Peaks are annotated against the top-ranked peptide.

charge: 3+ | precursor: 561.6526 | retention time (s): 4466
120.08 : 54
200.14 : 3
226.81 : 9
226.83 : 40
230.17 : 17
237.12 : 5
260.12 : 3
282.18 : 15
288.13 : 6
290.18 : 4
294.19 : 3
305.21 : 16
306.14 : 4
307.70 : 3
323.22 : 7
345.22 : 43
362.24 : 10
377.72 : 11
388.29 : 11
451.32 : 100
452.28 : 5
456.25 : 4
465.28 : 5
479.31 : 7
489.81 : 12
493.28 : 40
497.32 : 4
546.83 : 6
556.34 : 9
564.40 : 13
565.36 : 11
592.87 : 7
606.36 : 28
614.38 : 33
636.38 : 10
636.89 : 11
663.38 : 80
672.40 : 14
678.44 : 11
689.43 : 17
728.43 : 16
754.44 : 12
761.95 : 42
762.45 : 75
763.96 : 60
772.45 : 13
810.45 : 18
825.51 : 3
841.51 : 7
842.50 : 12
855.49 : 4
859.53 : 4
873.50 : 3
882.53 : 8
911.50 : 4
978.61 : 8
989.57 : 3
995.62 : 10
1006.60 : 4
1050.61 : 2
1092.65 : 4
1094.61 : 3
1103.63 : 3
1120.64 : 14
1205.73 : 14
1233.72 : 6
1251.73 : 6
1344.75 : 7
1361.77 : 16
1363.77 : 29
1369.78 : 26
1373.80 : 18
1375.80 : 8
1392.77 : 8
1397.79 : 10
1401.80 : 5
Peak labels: 451.32 [y1 +K[TMTpro]] | 614.38 [y2 +Y] | 307.70 [y2++] | 772.45 [y4 +GT] | 873.50 [y5 +T] | 362.24 [b1 +[TMTpro]-G] | 493.28 [b2 +M] | 606.36 [b3 +L] | 663.38 [b4 +G] | 810.45 [b5 +F] | 911.50 [b6 +T] | 754.44 [y4-H2O] | 377.72 [y4-H2O++] | 855.49 [y5-H2O] | 465.28 [a2] | 260.12 [int(TGT)] | 288.13 [int(GFT-H2O)] | 306.14 [int(GFT)] | 120.08 [imm. F] | 305.21 [intact tag]
First choice: [TMTpro]-GMLGFTGTYK[TMTpro] (prob. 0.99)
PTMs: a TMTpro tag on the N-terminus and a TMTpro tag on K10
Formula: C65[13C]14H125N13[15N]4O20S
Calculated monoisotopic mass: 1681.9359 Da
Precursor mass error: +0.1 ppm

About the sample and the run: The protease here was trypsin. Acquisition instrument: Orbitrap Fusion Lumos.